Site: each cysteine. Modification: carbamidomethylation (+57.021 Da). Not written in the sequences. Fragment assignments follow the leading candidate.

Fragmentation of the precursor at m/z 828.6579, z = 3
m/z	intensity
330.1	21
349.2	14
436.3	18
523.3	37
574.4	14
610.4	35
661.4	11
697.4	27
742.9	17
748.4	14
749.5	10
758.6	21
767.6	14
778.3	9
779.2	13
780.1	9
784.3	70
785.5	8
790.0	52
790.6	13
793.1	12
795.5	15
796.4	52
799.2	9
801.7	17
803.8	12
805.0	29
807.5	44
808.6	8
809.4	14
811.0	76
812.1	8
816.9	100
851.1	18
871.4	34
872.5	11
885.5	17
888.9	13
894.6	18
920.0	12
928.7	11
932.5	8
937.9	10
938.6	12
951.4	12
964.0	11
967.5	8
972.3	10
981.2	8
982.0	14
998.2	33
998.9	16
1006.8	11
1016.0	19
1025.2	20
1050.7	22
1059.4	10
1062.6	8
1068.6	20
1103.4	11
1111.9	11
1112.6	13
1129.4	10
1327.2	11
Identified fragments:
436.3,y4
523.3,y5 +S
610.4,y6 +S
697.4,y7 +S
784.3,y8 +S
871.4,y9 +S
998.2,y18++
1129.4,y20++ +M(ox)D
742.9,b12++
807.5,b13++ +E
851.1,b14++ +S
894.6,b15++ +S
937.9,b16++ +S
1025.2,b18++ +SS
1068.6,b19++ +S
1111.9,b20++ +S
888.9,b16-H3PO4++
932.5,b17-H3PO4++
1016.0,b18-H2O++
1059.4,b19-H2O++
349.2,y3 or y7++
758.6,b13-H3PO4++ or y21-H3PO4+++
885.5,y16++ or b15-H2O++
796.4,precursor-H3PO4+++
785.5,y8 iso1
872.5,y9 iso1
Match: IIM(ox)DPEKS(ph)EDDDESSSSSSSSR - likely, 75% or IIM(ox)DPEKSEDDDES(ph)SSSSSSSR - unlikely, 20%
Observed mass: 2482.952 Da

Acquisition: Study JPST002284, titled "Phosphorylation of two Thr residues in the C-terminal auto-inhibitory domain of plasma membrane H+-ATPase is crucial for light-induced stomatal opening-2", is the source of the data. The sample originates from Arabidopsis thaliana. Sample conditions: material: guard cell protoplasts; extract: phosphopeptide enrichment (HAMMOC titania). Proteolysis was carried out with trypsin. MS/MS acquired on LTQ Orbitrap. MS2 resolution: low (0.5 m/z tolerance).